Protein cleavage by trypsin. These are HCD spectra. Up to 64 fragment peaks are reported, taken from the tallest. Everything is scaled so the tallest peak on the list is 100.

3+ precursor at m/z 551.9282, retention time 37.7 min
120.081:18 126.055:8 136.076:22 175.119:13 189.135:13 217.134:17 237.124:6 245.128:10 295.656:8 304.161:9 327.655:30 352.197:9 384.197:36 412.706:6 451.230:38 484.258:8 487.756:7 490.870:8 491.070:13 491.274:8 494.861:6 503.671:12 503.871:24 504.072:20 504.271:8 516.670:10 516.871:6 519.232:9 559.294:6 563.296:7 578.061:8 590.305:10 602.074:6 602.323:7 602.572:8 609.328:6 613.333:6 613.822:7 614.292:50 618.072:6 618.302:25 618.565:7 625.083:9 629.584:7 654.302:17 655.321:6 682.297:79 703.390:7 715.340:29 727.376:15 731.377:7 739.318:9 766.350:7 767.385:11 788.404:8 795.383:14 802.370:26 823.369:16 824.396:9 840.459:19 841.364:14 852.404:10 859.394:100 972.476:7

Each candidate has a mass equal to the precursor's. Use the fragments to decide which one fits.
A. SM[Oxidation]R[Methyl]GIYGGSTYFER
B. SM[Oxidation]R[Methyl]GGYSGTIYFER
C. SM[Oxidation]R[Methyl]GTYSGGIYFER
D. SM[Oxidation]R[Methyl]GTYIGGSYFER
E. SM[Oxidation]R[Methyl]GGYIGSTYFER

E = SM[Oxidation]R[Methyl]GGYIGSTYFER. b and y ions with a match: 9 for A, 8 for B, 5 for C, 4 for D and 12 for E.

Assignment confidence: near certain, 99%
Labelled peaks: y7+ (859.394); b6+ (682.297); y4+ (614.292); y3+ (451.230); y5+ (715.340); y6+ (802.370); b6-CH4SO+ (618.302); immonium Y (136.076); immonium F (120.081); a6+ (654.302); b7+ (795.383); y1+ (175.119); a7+ (767.385); b8+ (852.404); y2+ (304.161); b5+ (519.232); b8-CH4SO+ (788.404); y8+ (972.476)